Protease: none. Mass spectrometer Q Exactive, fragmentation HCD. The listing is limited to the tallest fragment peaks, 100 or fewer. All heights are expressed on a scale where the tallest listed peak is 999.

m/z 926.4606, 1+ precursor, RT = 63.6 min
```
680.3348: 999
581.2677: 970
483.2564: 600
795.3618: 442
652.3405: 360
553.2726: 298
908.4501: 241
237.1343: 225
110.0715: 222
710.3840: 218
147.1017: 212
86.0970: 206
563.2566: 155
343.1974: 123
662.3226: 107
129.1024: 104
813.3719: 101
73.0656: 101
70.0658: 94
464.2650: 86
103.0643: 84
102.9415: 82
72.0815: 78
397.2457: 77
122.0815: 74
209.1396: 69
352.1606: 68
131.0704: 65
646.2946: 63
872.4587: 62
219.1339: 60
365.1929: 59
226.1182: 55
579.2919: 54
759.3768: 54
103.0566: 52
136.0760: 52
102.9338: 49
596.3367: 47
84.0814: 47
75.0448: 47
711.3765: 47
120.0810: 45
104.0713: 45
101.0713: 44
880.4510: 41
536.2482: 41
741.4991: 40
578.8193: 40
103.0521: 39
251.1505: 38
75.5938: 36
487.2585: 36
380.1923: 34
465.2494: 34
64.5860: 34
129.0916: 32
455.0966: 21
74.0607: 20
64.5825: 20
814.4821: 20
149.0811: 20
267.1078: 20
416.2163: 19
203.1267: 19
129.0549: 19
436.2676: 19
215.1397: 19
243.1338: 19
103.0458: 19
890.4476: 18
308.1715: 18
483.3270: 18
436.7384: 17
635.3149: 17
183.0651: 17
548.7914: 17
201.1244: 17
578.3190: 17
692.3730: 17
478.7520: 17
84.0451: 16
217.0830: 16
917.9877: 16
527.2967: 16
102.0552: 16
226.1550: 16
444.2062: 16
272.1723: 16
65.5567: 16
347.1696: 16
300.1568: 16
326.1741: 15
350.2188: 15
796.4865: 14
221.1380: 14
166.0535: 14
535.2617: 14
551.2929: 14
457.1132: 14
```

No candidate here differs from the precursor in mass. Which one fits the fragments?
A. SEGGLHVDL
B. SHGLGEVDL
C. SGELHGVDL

A, peptide SEGGLHVDL. Tally of matched b and y ions: 8 for A, 3 for B and 3 for C.

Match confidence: near certain
Fragment assignments:
y4 483.2564
y5 596.3367
y7 710.3840
b2 217.0830
b5 444.2062
b6 581.2677
b7 680.3348
b8 795.3618
y4-H2O 465.2494
y7-H2O 692.3730
b6-H2O 563.2566
b7-H2O 662.3226
a5 416.2163
a6 553.2726
a7 652.3405
precursor-H2O 908.4501
int(HV-CO) 209.1396
int(HV) 237.1343
int(LH) 251.1505
int(GLH) 308.1715
int(LHV) 350.2188
int(HVD) 352.1606
int(GGLH) 365.1929
Imm-V 72.0815
Imm-E-H2O 84.0451
Imm-L/I 86.0970
Imm-E 102.0552
Imm-H 110.0715